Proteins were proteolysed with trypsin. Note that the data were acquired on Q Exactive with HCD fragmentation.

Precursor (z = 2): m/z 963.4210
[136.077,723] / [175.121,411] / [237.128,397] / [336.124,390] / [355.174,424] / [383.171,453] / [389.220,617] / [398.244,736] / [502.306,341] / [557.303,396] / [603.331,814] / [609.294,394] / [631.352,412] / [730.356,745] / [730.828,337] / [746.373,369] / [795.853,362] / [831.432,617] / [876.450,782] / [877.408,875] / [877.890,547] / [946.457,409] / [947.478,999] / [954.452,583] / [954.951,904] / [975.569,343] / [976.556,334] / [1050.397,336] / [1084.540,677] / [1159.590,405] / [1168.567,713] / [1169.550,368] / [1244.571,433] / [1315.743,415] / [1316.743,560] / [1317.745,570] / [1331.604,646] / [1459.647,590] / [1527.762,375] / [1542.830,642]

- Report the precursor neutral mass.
  Computed: 1924.827 Da. Method: (m/z − 1.00728) × 2.

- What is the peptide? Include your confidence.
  {"GDYMGASC(+57.02)HAC(+57.02)IGGTNVR": "99%"}

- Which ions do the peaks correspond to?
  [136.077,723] [immonium Y] / [175.121,411] [y1] / [237.128,397] [none] / [336.124,390] [b3] / [355.174,424] [none] / [383.171,453] [none] / [389.220,617] [none] / [398.244,736] [none] / [502.306,341] [none] / [557.303,396] [none] / [603.331,814] [y6] / [609.294,394] [none] / [631.352,412] [none] / [730.356,745] [none] / [730.828,337] [none] / [746.373,369] [none] / [795.853,362] [y15++] / [831.432,617] [none] / [876.450,782] [y8] / [877.408,875] [none] / [877.890,547] [none] / [946.457,409] [none] / [947.478,999] [y9] / [954.452,583] [none] / [954.951,904] [none] / [975.569,343] [none] / [976.556,334] [none] / [1050.397,336] [b10] / [1084.540,677] [y10] / [1159.590,405] [none] / [1168.567,713] [none] / [1169.550,368] [none] / [1244.571,433] [y11] / [1315.743,415] [none] / [1316.743,560] [none] / [1317.745,570] [none] / [1331.604,646] [y12] / [1459.647,590] [y14] / [1527.762,375] [none] / [1542.830,642] [none]